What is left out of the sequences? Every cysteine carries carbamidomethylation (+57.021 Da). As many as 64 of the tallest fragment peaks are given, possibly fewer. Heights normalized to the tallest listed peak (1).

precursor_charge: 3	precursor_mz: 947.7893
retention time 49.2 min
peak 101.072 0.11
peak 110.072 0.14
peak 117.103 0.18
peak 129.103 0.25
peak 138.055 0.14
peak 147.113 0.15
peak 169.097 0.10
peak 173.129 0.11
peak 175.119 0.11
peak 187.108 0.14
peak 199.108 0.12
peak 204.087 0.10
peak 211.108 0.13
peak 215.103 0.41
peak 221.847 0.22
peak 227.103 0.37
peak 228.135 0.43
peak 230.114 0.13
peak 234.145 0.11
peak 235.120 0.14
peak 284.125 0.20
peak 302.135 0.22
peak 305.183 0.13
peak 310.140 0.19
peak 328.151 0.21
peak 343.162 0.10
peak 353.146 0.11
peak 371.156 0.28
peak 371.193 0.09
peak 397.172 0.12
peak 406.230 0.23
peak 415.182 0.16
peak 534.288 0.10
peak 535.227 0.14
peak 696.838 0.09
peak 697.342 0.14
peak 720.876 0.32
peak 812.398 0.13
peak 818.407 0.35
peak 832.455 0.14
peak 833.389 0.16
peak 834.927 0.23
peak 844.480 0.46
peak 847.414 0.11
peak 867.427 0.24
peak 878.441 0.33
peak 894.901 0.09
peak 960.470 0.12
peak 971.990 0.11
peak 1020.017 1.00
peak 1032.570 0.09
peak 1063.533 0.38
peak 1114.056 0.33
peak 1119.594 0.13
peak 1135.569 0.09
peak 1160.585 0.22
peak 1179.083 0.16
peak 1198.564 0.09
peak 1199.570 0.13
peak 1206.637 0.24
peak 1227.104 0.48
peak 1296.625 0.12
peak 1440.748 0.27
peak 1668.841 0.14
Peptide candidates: {"VDSSPETSPSVSPMPHSSSIANLQTASK": "99%"}
Molecular formula: C118H193N33O46S
Calculated monoisotopic mass: 2840.3498 Da
Error: -1.3 ppm
Backbone bonds with an ion: 18 of 27
Protein's organism: Homo sapiens
Neutral mass: 2840.346 Da
Order not fixed by the main ion series: V1-D2, P5-E6, P9-V11, P13-M14, P15-H16, S19-I20, A21-L23
Explained peaks: 147.113 y(1), 234.145 y(2), 305.183 y(3), 406.230 y(4), 534.288 y(5), 832.455 y(8), 1032.570 y(10), 1119.594 y(11), 1206.637 y(12), 1440.748 y(14), 720.876 y(14)²⁺, 1668.841 y(16), 834.927 y(16)²⁺, 878.441 y(17)²⁺, 1020.017 y(20)²⁺, 1063.533 y(21)²⁺, 1114.056 y(22)²⁺, 1227.104 y(24)²⁺, 847.414 y(25)³⁺, 215.103 b(2), 302.135 b(3), 129.103 y(1)-H2O, 284.125 b(3)-H2O, 371.156 b(4)-H2O, 187.108 a(2), 199.108 internal PE-CO, 227.103 internal PE, 228.135 internal NL, 230.114 internal QT, 235.120 internal PH, 310.140 internal PET-H2O, 328.151 internal PET, 371.193 internal SPSV, 415.182 internal SPET, 101.072 imm(Q), 110.072 imm(H)

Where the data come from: The sample material stems from Homo sapiens. Sample conditions: material: bladder tissue; method: LC-MS/MS, Q Exactive HF. Fragmentation technique: HCD.